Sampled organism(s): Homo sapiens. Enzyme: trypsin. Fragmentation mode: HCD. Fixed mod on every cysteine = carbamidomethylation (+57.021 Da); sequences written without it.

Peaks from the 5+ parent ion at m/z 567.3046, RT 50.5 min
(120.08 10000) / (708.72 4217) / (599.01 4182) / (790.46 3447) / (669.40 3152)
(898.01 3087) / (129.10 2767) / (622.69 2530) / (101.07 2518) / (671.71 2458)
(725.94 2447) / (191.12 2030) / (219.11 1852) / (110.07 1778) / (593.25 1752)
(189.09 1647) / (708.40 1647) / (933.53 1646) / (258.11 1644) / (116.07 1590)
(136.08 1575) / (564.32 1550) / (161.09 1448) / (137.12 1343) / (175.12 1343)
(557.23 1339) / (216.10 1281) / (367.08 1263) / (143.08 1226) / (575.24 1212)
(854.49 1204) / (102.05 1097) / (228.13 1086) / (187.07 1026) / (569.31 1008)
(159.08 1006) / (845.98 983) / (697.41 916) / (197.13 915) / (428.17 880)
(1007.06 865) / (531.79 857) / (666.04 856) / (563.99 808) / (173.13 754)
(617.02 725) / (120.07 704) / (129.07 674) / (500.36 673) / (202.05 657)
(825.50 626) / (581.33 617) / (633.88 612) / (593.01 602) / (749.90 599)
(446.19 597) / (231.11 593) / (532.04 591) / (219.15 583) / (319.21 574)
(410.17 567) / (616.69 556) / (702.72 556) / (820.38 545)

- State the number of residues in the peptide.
  25 residues long.

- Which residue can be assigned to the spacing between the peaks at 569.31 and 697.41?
  That is a gap of 128.10, so it matches lysine (K) (residue mass 128.09).

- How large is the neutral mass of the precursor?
  The m/z less the proton mass (1.00728), all multiplied by 5, is 2831.487 Da.

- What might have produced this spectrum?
    STGEAFVQFASQEIAEKALKKHKER (confident, 99%)

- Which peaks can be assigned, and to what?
  101.07 immonium Q
102.05 immonium E
110.07 immonium H
120.08 immonium F
159.08 internal TG
161.09 a2
175.12 y1
187.07 internal GE
189.09 b2
191.12 internal AF-28
216.10 internal SQ
219.11 internal AF
228.13 internal VQ
258.11 internal QE
428.17 b5-18
446.19 b5
569.31 y4
575.24 b6-18
593.25 b6
599.01 y15^3
622.69 y16^3
633.88 y10^2
669.40 y11^2
671.71 y17^3
697.41 y5
725.94 y12^2
790.46 y13^2
820.38 b8
825.50 y6
845.98 y14-17^2
854.49 y14^2
898.01 y15^2
933.53 y16^2
1007.06 y17^2

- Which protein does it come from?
  Heterogeneous nuclear ribonucleoprotein H (HNRNPH1, P31943), residues 151 to 175; it is shared, with other genes numbering 1.

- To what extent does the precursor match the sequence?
  Using the theoretical m/z of 567.3059, one obtains an error of -2.2 ppm.

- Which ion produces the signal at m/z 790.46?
  m/z 790.46, ion y13^2, the last 13 residues (EIAEKALKKHKER), charge 2+.

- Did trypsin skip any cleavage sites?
  After K17, K20, K21 and K23; 4 in total.